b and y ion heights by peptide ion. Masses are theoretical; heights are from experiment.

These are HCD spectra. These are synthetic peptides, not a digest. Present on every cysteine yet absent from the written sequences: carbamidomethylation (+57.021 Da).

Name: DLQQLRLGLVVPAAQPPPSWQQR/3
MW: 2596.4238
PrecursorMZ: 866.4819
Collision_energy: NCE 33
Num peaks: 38
175.119 25 y1
229.118 17 b2
303.178 14 y2
357.177 11 b3
401.204 75 y6^2+
431.236 22 y3
449.730 369 y7^2+
462.767 38 b8^2+
485.235 18 b4
498.257 464 y8^2+
519.309 87 b9^2+
568.843 71 b10^2+
598.320 13 b5
617.315 22 y4
618.377 18 b11^2+
666.904 6 b12^2+
681.849 32 y12^2+
702.422 4 b13^2+
704.347 27 y5
754.421 27 b6
801.400 174 y6
850.496 7 b16^2+
867.505 18 b7
898.453 254 y7
924.526 57 b8
995.506 999 y8
1000.563 6 y18^2+
1037.610 134 b9
1123.564 67 y9
1136.679 215 b10
1194.601 31 y10
1235.747 435 b11
1265.639 18 y11
1362.691 128 y12
1403.837 18 b13
1461.760 6 y13
1474.874 44 b14
1602.933 117 b15

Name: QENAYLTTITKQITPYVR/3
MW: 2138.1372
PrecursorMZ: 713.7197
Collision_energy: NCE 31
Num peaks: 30
175.119 233 y1
258.108 222 b2
267.655 62 y4^2+
274.187 25 y2
372.151 86 b3
437.251 28 y3
502.798 141 y8^2+
534.303 619 y4
553.322 122 y9^2+
606.252 23 b5
609.864 85 y10^2+
632.333 26 b11^2+
635.351 693 y5
660.388 173 y11^2+
696.362 26 b12^2+
710.912 574 y12^2+
748.435 581 y6
767.454 535 y13^2+
803.428 244 b14^2+
848.985 570 y14^2+
876.494 999 y7
884.504 178 y15^2+
933.486 29 b16^2+
941.525 249 y16^2+
1004.589 310 y8
1006.047 59 y17^2+
1105.636 512 y9
1218.720 115 y10
1319.768 93 y11
1420.816 84 y12

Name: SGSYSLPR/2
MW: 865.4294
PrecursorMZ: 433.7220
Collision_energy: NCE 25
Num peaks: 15
145.061 208 b2
175.119 31 y1
232.093 173 b3
272.172 235 y2
318.179 85 y5^2+
361.695 38 y6^2+
385.256 184 y3
390.206 4 y7^2+
395.156 14 b4
472.288 999 y4
482.188 11 b5
595.272 4 b6
635.351 481 y5
722.383 314 y6
779.405 98 y7